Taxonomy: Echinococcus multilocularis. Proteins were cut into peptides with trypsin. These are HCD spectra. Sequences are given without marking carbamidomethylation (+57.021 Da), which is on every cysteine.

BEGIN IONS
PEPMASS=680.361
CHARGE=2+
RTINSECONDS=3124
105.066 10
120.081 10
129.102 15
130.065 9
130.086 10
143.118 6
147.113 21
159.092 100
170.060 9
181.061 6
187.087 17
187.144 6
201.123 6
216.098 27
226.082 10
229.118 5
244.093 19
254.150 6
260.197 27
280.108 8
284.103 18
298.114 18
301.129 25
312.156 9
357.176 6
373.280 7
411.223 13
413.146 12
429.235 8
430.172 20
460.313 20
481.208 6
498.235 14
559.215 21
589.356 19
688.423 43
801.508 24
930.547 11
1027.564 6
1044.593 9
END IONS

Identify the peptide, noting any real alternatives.
#1 [+42.0106]-SWNEIVESILK, probability 99%

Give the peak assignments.
159.092: imm. W, 688.423: y6, 216.098: internal-NE-28, 260.197: y2, 301.129: internal-WN, 801.508: y7, 559.215: b4, 147.113: y1, 460.313: y4, 430.172: b3, 244.093: internal-NE, 589.356: y5, 129.102: y1-18, 413.146: b3-17, 930.547: y8, 130.086: y1-17, 226.082: internal-NE-18, 1044.593: y9, 429.235: internal-IVES, 373.280: y3, 201.123: internal-SI, 357.176: internal-NEI, 1027.564: y9-17, 229.118: internal-VE

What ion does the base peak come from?
m/z 159.092 is labelled imm. W, which refers to the immonium ion of tryptophan.

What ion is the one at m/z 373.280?
mz=373.280; ion=y3; description=the last 3 residues (ILK), charge 1+

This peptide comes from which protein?
Profilin (EmuJ_000122100, A0A087VYZ7), residues 2 to 12.

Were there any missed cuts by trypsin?
Count: 0.